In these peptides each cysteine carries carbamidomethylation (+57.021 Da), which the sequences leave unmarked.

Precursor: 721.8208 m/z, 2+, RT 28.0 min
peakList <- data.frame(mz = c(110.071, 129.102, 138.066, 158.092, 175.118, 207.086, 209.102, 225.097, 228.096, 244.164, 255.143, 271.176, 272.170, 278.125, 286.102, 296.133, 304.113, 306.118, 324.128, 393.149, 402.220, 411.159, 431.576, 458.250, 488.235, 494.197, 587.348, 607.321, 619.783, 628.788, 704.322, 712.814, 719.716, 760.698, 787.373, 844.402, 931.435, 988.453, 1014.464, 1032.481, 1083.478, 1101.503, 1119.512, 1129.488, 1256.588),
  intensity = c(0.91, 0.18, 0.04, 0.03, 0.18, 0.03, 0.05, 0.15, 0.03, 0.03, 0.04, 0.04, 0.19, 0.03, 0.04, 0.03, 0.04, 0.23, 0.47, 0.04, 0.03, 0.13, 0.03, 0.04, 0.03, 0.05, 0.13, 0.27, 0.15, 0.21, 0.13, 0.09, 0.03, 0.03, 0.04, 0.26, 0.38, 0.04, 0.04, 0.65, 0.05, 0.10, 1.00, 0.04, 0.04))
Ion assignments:
  175.118 y1+ +R
  272.170 y2+ +P
  458.250 y3+ +W
  844.402 y7+
  931.435 y8+ +S
  1032.481 y9+ +T
  1119.512 y10+ +S
  628.788 y11++ +H
  324.128 b3+ +DAH
  411.159 b4+ +S
  158.092 y1-NH3+
  255.143 y2-NH3+
  1014.464 y9-H2O+
  1101.503 y10-H2O+
  619.783 y11-H2O++
  306.118 b3-H2O+
  393.149 b4-H2O+
  494.197 b5-H2O+
  296.133 a3+
  712.814 precursor-H2O++
  207.086 internal-HS-H2O
  209.102 internal-AH
  225.097 internal-HS
  110.071 Imm-H
Peptide: DAHSTSGSQNWPR
How sure: 0.99
Elemental formula: C59H87N21O22
Intensity explained: 81%
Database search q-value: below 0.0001
Protein match: Protein kinase domain-containing protein (MEDL_5292, A0A8S3Q028)
Location: 77-89
Taxon: Mytilus edulis
Neutral mass: 1441.627 Da

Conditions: The specimen is from Mytilus edulis. The protease used was trypsin. MS/MS acquired on Q Exactive.